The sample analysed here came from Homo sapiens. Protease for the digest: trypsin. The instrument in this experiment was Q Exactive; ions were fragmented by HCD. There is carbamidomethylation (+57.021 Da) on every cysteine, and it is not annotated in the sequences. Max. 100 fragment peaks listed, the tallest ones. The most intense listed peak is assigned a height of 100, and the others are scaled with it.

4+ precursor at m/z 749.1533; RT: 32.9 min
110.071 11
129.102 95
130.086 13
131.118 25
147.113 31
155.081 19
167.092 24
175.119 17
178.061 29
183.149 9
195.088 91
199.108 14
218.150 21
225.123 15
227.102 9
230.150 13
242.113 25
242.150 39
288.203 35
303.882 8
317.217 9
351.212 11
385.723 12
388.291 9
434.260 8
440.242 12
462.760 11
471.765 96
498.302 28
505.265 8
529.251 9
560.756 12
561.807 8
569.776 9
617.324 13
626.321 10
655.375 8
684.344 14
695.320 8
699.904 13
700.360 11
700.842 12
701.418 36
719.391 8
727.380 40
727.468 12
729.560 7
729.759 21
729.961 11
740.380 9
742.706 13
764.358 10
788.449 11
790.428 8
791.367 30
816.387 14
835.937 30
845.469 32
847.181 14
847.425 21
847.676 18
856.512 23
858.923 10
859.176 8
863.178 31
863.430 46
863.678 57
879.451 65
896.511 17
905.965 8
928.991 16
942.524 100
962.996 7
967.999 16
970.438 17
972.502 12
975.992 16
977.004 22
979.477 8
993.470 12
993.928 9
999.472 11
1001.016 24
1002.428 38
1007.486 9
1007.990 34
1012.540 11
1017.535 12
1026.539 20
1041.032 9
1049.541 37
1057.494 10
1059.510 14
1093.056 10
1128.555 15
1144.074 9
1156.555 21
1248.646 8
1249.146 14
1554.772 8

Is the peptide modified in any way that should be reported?
Negative.

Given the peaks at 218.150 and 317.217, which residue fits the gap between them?
The spacing of 99.067 matches valine (V), whose residue mass is 99.068.

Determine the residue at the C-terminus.
The residue is lysine (K).

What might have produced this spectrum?
LQKQPLTSPGSVSPSRDSSVPGSPSSIVAK [99%]

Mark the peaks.
y1 147.113 | y2 218.150 | y3 317.217 | y7 701.418 | y7++ 351.212 | y8 788.449 | y9 845.469 | y10 942.524 | y10++ 471.765 | y17++ 835.937 | y18++ 879.451 | y19++ 928.991 | y20++ 972.502 | y21++ 1001.016 | y22++ 1049.541 | y23++ 1093.056 | y26++ 1248.646 | b2 242.150 | b4 498.302 | b8 896.511 | b19++ 977.004 | b20++ 1026.539 | y1-H2O 129.102 | y1-NH3 130.086 | y8-H2O++ 385.723 | y10-H2O++ 462.760 | y22-NH3++ 1041.032 | b2-NH3 225.123 | b19-H2O++ 967.999 | b20-H2O++ 1017.535 | int. SPG 242.113 | y26++ iso1 1249.146

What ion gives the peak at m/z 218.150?
m/z 218.150 is identified as y2, representing the last 2 residues (AK), charge 1+.

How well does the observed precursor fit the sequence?
+0.4 ppm, based on a calculated m/z of 749.1530.

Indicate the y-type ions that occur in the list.
y1, y2, y3, y7, y8, y9, y10, y17, y18, y19, y20, y21, y22, y23 and y26.